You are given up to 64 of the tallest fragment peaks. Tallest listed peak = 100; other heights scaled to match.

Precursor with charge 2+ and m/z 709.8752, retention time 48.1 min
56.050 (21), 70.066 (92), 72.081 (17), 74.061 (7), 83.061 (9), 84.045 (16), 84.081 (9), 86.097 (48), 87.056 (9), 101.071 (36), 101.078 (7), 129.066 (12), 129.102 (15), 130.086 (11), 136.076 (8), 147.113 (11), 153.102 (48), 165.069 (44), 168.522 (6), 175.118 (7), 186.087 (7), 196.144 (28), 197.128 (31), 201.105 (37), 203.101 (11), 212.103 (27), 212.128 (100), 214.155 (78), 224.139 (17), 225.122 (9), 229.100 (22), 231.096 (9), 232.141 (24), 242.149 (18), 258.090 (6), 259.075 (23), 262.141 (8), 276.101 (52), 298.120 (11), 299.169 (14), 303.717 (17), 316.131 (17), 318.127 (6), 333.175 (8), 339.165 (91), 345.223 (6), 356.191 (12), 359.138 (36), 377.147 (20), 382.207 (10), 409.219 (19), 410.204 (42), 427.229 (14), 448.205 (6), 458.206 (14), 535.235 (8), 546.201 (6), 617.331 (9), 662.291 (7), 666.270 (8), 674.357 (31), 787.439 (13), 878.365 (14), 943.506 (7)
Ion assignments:
- y1 +R, 175.12
- y2 +G, 232.14
- y3 +I, 345.22
- y6 +TGN, 617.33
- y7 +G, 674.36
- y8 +I, 787.44
- b2 +M[+15.9949]Q, 276.10
- b3 +T, 377.15
- b2-64, 212.10
- b2-18, 258.09
- b2-17, 259.08
- b3-18, 359.14
- b4-18, 458.21
- imm. V, 72.08
- imm. T, 74.06
- imm. Q-17, 84.05
- imm. L/I, 86.10
- imm. N, 87.06
- imm. Q, 101.07
Proposed sequence: M[+15.9949]QTVGVIGTGNIGR
Reliability: 0.99
Modified residues: oxidation on M1
Chemical formula: C58H103N19O20S
Theoretical neutral mass: 1417.7347 Da
Mass error: +0.8 ppm
Bond coverage: 8 of 13
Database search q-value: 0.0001
Stretches of unproven order: M1-Q2, V4-V6, T9-N11
Probably mixed in: QINALPNMSDADK/2 at m/z 708.84, with y1 147.11, b2 242.15, y2 262.14, y3 333.18, b3 356.19, b4 427.23, y4 448.21, y5 535.24, y6 666.27

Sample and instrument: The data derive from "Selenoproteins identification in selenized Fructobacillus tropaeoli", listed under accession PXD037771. Derived from Fructobacillus tropaeoli. The study examines how the lactic acid bacterium Fructobacillus tropaeoli CRL 2034 makes selenoproteins. Cells were grown with 0 or 5 ppm selenium, and their cell-free extracts were separated by size-exclusion chromatography with selenium detection by ICP-MS. The main selenium peak was then digested and analysed by shotgun proteomics. The proteins were cleaved with trypsin. Instrument and fragmentation method: Q Exactive HF, HCD.